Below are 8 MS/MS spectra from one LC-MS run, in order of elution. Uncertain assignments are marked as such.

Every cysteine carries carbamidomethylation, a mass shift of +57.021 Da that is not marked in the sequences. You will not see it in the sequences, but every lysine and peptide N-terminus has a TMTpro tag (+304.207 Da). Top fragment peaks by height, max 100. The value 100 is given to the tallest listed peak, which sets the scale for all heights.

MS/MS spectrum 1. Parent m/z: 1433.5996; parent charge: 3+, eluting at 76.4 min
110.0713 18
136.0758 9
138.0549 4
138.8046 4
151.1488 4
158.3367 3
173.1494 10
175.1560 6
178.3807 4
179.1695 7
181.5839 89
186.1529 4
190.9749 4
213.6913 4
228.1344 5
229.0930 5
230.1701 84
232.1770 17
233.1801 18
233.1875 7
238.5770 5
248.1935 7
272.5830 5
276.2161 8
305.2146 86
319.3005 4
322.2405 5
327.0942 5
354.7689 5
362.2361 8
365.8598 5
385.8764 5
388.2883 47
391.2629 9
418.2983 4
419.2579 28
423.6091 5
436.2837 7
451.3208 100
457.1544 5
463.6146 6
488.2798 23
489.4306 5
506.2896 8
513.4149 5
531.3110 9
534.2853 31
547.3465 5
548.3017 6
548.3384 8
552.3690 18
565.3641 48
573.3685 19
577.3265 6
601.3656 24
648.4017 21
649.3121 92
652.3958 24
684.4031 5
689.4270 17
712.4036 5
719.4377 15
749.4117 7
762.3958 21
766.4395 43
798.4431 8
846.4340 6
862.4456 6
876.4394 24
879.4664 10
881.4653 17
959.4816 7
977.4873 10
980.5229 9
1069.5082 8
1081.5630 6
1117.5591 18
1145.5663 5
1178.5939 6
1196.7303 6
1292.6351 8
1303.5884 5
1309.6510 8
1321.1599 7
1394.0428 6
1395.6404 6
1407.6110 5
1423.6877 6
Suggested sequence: NDDINTY[Phospho]SSCKDDMNNSDDEES[Phospho]VDNSNK selected as M+1 (unlikely) or NDDINTYS[Phospho]S[Phospho]CKDDMNNSDDEESVDNSNK selected as M+1 (unlikely) or NDDINTYS[Phospho]SCKDDMNNSDDEES[Phospho]VDNSNK selected as M+1 (unlikely) or NDDINTYSS[Phospho]CKDDMNNSDDEES[Phospho]VDNSNK selected as M+1 (unlikely)
These differ only in where the modification sits.
Marked peaks for the leading candidate: [(136.0758, "Imm-Y"), (305.2146, "cleaved tag"), (391.2629, "a1"), (419.2579, "b1"), (451.3208, "y1"), (506.2896, "a2"), (534.2853, "b2"), (548.3384, "y2-NH3"), (565.3641, "y2"), (649.3121, "b3"), (652.3958, "y3"), (749.4117, "y4-NH3"), (762.3958, "b4"), (766.4395, "y4"), (876.4394, "b5"), (881.4653, "y5"), (959.4816, "b6-H2O"), (977.4873, "b6"), (1178.5939, "y8-H3PO4")]

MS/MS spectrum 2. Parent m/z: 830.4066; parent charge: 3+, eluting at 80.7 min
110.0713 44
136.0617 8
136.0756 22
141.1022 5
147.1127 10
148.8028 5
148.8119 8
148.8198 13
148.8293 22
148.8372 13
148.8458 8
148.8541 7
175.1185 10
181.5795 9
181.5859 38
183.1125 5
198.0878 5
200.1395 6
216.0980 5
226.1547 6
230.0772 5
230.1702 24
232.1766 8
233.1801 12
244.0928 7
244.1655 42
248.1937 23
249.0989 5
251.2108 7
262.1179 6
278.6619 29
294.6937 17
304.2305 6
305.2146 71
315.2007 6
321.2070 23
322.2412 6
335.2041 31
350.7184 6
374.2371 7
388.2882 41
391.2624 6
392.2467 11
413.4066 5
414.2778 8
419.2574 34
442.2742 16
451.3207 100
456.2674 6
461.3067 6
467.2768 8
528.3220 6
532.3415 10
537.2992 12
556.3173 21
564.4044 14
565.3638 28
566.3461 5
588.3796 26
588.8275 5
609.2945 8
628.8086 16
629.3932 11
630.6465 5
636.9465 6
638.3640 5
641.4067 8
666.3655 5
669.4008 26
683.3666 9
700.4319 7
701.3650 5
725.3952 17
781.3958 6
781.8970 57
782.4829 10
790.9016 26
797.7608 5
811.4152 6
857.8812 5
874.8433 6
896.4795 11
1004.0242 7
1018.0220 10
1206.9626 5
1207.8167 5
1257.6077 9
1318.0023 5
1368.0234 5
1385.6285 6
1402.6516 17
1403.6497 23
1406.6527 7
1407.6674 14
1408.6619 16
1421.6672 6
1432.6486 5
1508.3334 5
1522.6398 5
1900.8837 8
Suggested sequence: HNIIEDDDNIS[Phospho]LCNK selected as M+1 (confident)
Marked peaks: [(110.0713, "Imm-H"), (278.6619, "b2 2+"), (305.2146, "cleaved tag"), (335.2041, "b3 2+"), (414.2778, "a1"), (442.2742, "b1"), (451.3207, "y1"), (456.2674, "b5 2+"), (528.3220, "a2"), (556.3173, "b2"), (565.3638, "y2"), (628.8086, "b8 2+"), (641.4067, "a3"), (669.4008, "b3"), (725.3952, "y3"), (782.4829, "b4")]

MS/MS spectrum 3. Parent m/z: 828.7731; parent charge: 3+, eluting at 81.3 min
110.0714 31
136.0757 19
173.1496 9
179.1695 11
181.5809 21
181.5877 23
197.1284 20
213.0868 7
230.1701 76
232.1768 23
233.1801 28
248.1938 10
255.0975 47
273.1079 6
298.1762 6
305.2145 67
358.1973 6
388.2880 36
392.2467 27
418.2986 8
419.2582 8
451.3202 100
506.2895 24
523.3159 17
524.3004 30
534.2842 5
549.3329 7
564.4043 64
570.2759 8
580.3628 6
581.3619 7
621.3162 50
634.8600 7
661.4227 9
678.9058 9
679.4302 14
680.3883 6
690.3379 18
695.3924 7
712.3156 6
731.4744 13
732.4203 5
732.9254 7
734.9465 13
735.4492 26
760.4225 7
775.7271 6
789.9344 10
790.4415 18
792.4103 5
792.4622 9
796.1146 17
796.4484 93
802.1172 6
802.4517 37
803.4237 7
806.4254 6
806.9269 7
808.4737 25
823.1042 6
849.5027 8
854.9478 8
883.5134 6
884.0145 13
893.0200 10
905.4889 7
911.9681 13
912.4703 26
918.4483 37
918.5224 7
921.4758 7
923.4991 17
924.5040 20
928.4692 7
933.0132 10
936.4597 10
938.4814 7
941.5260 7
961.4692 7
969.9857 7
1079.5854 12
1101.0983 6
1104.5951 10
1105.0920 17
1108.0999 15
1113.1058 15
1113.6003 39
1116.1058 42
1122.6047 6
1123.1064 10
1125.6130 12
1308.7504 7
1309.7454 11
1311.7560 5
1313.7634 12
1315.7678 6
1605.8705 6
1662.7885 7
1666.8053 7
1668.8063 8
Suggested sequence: SNN[Deamidated]S[Phospho]IDLKDEDIK (probable)
Marked peaks: [(305.2145, "cleaved tag"), (392.2467, "b1"), (451.3202, "y1"), (506.2895, "b2"), (564.4043, "y2"), (621.3162, "b3"), (661.4227, "y3-H2O"), (679.4302, "y3"), (690.3379, "b4-H3PO4"), (732.4203, "b8-H3PO4 2+"), (732.9254, "b8-H3PO4 2+ M+1"), (734.9465, "y7 2+"), (789.9344, "b9-H3PO4 2+"), (790.4415, "b9-H3PO4 2+ M+1"), (792.4103, "int(KDED)"), (792.4622, "y8 2+"), (796.1146, "precursor-H3PO4 3+"), (803.4237, "b5-H3PO4"), (808.4737, "y4"), (823.1042, "precursor-NH3 3+"), (883.5134, "y10-H3PO4 2+"), (905.4889, "y5-H2O"), (911.9681, "b11-H3PO4 2+"), (912.4703, "b11-H3PO4 2+ M+1"), (918.4483, "b6-H3PO4"), (923.4991, "y5"), (924.5040, "y5 M+1")]

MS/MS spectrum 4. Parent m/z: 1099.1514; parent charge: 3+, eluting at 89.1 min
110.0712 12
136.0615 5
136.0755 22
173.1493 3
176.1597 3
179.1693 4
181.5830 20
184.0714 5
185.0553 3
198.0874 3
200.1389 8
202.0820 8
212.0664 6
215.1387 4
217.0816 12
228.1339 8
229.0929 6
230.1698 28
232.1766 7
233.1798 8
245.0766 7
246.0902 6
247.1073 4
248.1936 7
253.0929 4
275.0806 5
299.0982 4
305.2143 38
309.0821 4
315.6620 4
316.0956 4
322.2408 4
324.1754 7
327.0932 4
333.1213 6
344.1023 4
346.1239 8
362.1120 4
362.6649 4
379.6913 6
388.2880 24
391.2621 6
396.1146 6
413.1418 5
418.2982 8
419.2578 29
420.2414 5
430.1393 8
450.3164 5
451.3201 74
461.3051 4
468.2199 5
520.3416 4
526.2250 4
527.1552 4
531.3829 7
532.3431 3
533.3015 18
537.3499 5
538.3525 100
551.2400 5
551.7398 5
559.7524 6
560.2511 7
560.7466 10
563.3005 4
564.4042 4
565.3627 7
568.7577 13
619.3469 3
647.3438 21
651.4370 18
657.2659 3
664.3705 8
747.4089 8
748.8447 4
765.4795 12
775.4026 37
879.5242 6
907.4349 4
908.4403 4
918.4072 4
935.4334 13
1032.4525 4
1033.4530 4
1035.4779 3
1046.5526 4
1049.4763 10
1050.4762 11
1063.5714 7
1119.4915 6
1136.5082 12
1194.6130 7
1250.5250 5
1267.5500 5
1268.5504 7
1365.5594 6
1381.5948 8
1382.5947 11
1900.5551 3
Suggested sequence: NNNQCNSMNITDEYMS[Phospho]DNNISK selected as M+1 (confident)
Marked peaks: [(136.0755, "Imm-Y"), (184.0714, "int(NS-H2O)"), (200.1389, "int(NI-CO)"), (202.0820, "int(NS)"), (215.1387, "int(IT)"), (217.0816, "int(TD)"), (228.1339, "int(NI)"), (229.0929, "int(NN)"), (245.0766, "int(DE)"), (246.0902, "int(MN)"), (275.0806, "int(CN)"), (305.2143, "cleaved tag"), (333.1213, "int(NSM)"), (344.1023, "int(CNS-H2O)"), (346.1239, "int(TDE)"), (362.1120, "int(CNS)"), (391.2621, "a1"), (419.2578, "b1"), (451.3201, "y1"), (520.3416, "y2-H2O"), (533.3015, "b2"), (538.3525, "y2"), (619.3469, "a3"), (647.3438, "b3"), (651.4370, "y3"), (747.4089, "a4"), (765.4795, "y4"), (775.4026, "b4"), (879.5242, "y5"), (907.4349, "a5"), (908.4403, "y13-H3PO4 2+"), (918.4072, "b5-NH3"), (935.4334, "b5"), (1032.4525, "b6-NH3"), (1033.4530, "b6-NH3 M+1"), (1049.4763, "b6"), (1050.4762, "b6 M+1"), (1063.5714, "y7-H3PO4"), (1119.4915, "b7-NH3"), (1136.5082, "b7"), (1194.6130, "y8-H3PO4"), (1250.5250, "b8-NH3"), (1267.5500, "b8"), (1268.5504, "b8 M+1"), (1381.5948, "b9"), (1382.5947, "b9 M+1")]

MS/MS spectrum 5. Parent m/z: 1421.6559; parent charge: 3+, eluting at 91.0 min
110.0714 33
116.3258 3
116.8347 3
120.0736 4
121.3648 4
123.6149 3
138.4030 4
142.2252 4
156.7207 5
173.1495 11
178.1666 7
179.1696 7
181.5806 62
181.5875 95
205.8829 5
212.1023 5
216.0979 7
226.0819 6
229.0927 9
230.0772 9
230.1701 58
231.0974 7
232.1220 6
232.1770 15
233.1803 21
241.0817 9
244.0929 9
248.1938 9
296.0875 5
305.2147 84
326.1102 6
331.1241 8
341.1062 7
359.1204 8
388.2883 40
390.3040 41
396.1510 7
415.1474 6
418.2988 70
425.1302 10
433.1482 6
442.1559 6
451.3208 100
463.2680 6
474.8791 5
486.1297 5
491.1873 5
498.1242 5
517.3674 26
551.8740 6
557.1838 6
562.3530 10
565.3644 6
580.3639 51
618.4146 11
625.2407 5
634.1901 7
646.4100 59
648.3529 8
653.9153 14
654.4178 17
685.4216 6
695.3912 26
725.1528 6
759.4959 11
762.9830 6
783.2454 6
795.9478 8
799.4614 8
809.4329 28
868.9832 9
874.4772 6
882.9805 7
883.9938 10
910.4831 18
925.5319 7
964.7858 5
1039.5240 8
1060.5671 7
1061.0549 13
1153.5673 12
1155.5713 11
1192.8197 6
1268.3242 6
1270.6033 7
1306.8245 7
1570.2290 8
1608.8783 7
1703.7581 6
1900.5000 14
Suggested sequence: IVEIKDET[Phospho]NDETDNETNDETDNETNDEK selected as M+1 (possible) or IVEIKDETNDETDNETNDET[Phospho]DNETNDEK selected as M+1 (unlikely) or IVEIKDETNDET[Phospho]DNETNDETDNETNDEK selected as M+1 (unlikely) or IVEIKDETNDETDNET[Phospho]NDETDNETNDEK selected as M+1 (unlikely)
These differ only in where the modification sits.
Marked peaks for the leading candidate: [(305.2147, "cleaved tag"), (331.1241, "int(TDN)"), (359.1204, "int(NDE)"), (390.3040, "a1"), (418.2988, "b1"), (451.3208, "y1"), (517.3674, "b2"), (562.3530, "y2-H2O"), (580.3639, "y2"), (618.4146, "a3"), (646.4100, "b3"), (653.9153, "b6 2+"), (654.4178, "b6 2+ M+1"), (695.3912, "y3"), (759.4959, "b4"), (809.4329, "y4"), (910.4831, "y5"), (1039.5240, "y6"), (1153.5673, "y7"), (1306.8245, "b6")]

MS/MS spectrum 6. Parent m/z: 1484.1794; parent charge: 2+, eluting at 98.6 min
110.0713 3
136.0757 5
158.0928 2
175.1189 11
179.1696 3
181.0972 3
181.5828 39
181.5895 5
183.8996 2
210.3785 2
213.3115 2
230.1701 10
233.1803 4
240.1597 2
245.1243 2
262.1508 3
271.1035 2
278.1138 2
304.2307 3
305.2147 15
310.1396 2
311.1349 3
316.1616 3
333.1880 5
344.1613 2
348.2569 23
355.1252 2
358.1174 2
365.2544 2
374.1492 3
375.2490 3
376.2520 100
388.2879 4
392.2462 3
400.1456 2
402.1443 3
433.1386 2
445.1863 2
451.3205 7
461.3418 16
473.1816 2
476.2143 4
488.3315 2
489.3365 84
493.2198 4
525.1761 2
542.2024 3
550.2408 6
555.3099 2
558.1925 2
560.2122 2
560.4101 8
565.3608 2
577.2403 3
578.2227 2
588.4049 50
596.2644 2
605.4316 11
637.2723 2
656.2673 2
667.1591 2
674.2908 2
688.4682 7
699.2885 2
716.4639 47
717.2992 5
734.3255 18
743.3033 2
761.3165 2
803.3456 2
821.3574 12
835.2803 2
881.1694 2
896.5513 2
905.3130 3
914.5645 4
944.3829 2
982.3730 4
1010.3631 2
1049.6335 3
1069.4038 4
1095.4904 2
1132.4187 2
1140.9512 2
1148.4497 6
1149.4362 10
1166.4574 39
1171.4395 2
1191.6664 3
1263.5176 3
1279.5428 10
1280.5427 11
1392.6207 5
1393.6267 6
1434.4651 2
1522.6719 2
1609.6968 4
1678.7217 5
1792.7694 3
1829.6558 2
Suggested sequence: AIVQPTYNSS[Phospho]EILPSCSPSGCASR selected as M+2 (possible) or AIVQPTYNS[Phospho]SEILPSCSPSGCASR selected as M+2 (unlikely) or AIVQPTYN[Deamidated]S[Phospho]SEILPSCSPSGCASR selected as M+1 (unlikely)
Marked peaks for the leading candidate: [(136.0757, "Imm-Y"), (158.0928, "y1-NH3"), (175.1189, "y1"), (245.1243, "y2-NH3"), (262.1508, "y2"), (278.1138, "int(YN)"), (305.2147, "cleaved tag"), (316.1616, "y3-NH3"), (333.1880, "y3"), (348.2569, "a1"), (376.2520, "b1"), (402.1443, "int(PSGC)"), (461.3418, "a2"), (473.1816, "int(PSGCA)"), (476.2143, "int(PTYN)"), (489.3365, "b2"), (493.2198, "y4"), (550.2408, "y5"), (560.2122, "int(PSGCAS)"), (560.4101, "a3"), (588.4049, "b3"), (637.2723, "y6"), (688.4682, "a4"), (716.4639, "b4"), (717.2992, "y7-NH3"), (734.3255, "y7"), (803.3456, "y8-H2O"), (821.3574, "y8"), (896.5513, "b6-H2O"), (914.5645, "b6"), (1148.4497, "y11-NH3"), (1191.6664, "b8")]

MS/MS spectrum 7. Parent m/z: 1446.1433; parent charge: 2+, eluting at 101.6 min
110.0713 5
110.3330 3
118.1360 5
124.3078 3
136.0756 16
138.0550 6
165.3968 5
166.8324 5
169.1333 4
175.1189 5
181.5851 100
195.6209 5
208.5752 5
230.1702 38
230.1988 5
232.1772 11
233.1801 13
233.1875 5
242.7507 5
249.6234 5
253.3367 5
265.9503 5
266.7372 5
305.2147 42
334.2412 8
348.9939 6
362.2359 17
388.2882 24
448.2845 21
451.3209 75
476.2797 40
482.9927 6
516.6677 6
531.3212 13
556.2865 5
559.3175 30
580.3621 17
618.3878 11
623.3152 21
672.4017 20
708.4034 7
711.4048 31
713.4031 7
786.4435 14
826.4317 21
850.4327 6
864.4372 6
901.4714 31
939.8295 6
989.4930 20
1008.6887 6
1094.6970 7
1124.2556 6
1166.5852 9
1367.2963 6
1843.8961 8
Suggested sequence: GNM[Oxidation]INDT[Phospho]YYSDNIYDMEK selected as M+1 (possible) or GNM[Oxidation]INDTYYS[Phospho]DNIYDMEK selected as M+1 (unlikely) or GNM[Oxidation]INDTY[Phospho]YSDNIYDMEK selected as M+1 (unlikely) or GNM[Oxidation]INDTYY[Phospho]SDNIYDMEK selected as M+1 (unlikely)
These differ only in where the modification sits.
Marked peaks for the leading candidate: [(136.0756, "Imm-Y"), (305.2147, "cleaved tag"), (334.2412, "a1"), (362.2359, "b1"), (448.2845, "a2"), (451.3209, "y1"), (476.2797, "b2"), (559.3175, "b3-CH4SO"), (580.3621, "y2"), (623.3152, "b3"), (672.4017, "b4-CH4SO"), (711.4048, "y3"), (786.4435, "b5-CH4SO"), (826.4317, "y4"), (901.4714, "b6-CH4SO"), (989.4930, "y5")]

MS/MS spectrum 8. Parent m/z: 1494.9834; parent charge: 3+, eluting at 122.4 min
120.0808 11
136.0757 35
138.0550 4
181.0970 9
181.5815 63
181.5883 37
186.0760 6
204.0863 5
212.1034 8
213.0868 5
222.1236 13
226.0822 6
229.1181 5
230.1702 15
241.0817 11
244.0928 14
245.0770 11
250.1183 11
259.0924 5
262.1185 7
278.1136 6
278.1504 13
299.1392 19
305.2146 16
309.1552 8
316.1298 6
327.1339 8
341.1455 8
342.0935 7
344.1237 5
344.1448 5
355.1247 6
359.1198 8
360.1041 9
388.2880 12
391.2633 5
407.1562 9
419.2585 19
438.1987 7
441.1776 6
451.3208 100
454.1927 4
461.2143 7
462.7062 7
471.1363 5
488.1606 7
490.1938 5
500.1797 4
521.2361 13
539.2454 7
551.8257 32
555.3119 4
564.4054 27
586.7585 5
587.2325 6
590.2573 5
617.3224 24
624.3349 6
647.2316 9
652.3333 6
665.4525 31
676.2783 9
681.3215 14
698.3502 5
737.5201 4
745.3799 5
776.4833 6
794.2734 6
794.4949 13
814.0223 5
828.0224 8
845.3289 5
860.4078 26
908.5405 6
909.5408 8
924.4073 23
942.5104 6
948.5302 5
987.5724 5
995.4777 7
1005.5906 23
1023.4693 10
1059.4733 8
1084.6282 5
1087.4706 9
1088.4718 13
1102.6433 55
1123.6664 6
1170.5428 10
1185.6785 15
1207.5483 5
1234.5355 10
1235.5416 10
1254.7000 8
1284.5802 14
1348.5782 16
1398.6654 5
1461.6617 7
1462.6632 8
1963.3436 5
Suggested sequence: NM[Oxidation]DQDYFNIQDDEVEEENYYYCT[Phospho]PPNETIK selected as M+2 (confident)
Marked peaks: [(120.0808, "Imm-F"), (136.0757, "Imm-Y"), (212.1034, "int(PN)"), (229.1181, "int(EV)"), (241.0817, "int(EE-H2O)"), (244.0928, "int(DQ)"), (245.0770, "int(DE)"), (250.1183, "int(NY-CO)"), (259.0924, "int(EE)"), (262.1185, "int(FN)"), (278.1136, "int(NY)"), (299.1392, "int(YY-CO)"), (305.2146, "cleaved tag"), (309.1552, "int(PPN)"), (327.1339, "int(YY)"), (341.1455, "int(PNE)"), (342.0935, "int(DDE-H2O)"), (344.1448, "int(DEV)"), (359.1198, "int(DQD)"), (360.1041, "int(DDE)"), (391.2633, "a1"), (407.1562, "int(QDY)"), (419.2585, "b1"), (438.1987, "int(PPNE)"), (441.1776, "int(NYY)"), (451.3208, "y1"), (488.1606, "int(QDDE)"), (539.2454, "int(PPNET)"), (551.8257, "y7 2+"), (564.4054, "y2"), (617.3224, "b3-CH4SO"), (652.3333, "int(PPNETI)"), (665.4525, "y3"), (681.3215, "b3"), (745.3799, "b4-CH4SO"), (776.4833, "y4-H2O"), (794.4949, "y4"), (860.4078, "b5-CH4SO"), (908.5405, "y5"), (909.5408, "y5 M+1"), (924.4073, "b5"), (987.5724, "y6-H2O"), (1005.5906, "y6"), (1023.4693, "b6-CH4SO"), (1059.4733, "a6"), (1084.6282, "y7-H2O"), (1087.4706, "b6"), (1088.4718, "b6 M+1"), (1102.6433, "y7"), (1170.5428, "b7-CH4SO"), (1185.6785, "y8-H3PO4"), (1234.5355, "b7"), (1235.5416, "b7 M+1"), (1284.5802, "b8-CH4SO"), (1348.5782, "b8"), (1461.6617, "b9"), (1462.6632, "b9 M+1")]

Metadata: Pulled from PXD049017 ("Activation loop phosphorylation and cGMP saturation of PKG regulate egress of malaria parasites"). Sample from Plasmodium falciparum 3D7. The study examines how stimulation loop phosphorylation (T695) and cGMP binding regulate the Plasmodium falciparum cGMP-dependent protein kinase PKG during egress. Schizonts from a PKG-GFP control line and rapamycin-treated T695A and T695E mutant lines were synchronised with compound 2, released for 15 minutes, and profiled by TMTpro 18-plex phosphoproteomics. All conditions are mixed in each run. The sample: strain: 3D7; material: schizonts; treatment: compound 2 for 2 h then washout for 15 min; extract: phosphopeptides (SMOAC TiO2 and Fe-NTA), high pH reversed-phase fraction; tmt mix: PKG-GFP control, pkg T695A and pkg T695E lines (rapamycin treated), 3 biological x 2 technical replicates; fraction: 4. Enzyme used for proteolysis: trypsin. Measured on Orbitrap Eclipse (HCD).